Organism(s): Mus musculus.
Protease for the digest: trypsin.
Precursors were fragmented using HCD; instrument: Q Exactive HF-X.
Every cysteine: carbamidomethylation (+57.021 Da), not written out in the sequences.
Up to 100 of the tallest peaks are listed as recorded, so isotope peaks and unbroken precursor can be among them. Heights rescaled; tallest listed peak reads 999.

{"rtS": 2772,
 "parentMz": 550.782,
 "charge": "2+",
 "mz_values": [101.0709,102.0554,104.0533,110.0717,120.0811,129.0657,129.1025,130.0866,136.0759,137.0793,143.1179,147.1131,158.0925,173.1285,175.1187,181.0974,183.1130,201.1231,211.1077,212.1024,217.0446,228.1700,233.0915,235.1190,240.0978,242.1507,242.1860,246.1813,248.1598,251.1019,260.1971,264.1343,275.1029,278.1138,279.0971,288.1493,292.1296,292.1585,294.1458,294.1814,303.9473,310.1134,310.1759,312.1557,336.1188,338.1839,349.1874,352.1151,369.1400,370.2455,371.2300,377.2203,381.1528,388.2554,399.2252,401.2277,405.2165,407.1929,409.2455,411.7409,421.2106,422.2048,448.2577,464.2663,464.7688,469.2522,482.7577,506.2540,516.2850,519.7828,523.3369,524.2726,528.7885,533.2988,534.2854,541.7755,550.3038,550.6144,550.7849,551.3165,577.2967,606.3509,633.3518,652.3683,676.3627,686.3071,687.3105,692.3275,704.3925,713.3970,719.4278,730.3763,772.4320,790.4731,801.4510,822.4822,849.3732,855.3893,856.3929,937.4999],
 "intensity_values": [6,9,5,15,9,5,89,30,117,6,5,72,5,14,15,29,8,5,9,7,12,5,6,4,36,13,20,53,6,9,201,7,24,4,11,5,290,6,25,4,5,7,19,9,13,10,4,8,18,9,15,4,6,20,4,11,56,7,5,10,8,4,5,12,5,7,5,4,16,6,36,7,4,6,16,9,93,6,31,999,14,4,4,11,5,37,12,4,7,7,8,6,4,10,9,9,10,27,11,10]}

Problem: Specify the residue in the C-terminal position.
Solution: Lysine (K).

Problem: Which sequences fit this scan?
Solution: YDGLKYDVK (probable)

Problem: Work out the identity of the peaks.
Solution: 129.1025 [y1-H2O]; 130.0866 [y1-NH3]; 136.0759 [imm. Y]; 137.0793 [imm. Y+i]; 147.1131 [y1]; 228.1700 [y2-H2O]; 246.1813 [y2]; 251.1019 [a2]; 279.0971 [b2]; 336.1188 [b3]; 407.1929 [internal-KYD]; 411.7409 [y7²⁺]; 469.2522 [y8²⁺]; 524.2726 [y4]; 541.7755 [p-H2O²⁺]; 550.7849 [p²⁺]; 577.2967 [b5]; 652.3683 [y5]; 822.4822 [y7]; 855.3893 [b7]; 856.3929 [b7+i]; 937.4999 [y8]

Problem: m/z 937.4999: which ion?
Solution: You are looking at y8 at m/z 937.4999, which corresponds to the last 8 residues (DGLKYDVK), charge 1+.

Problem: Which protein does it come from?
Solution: Translin (Tsn, Q62348), residues 195 to 203.

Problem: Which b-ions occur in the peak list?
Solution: b2, b3, b5 and b7.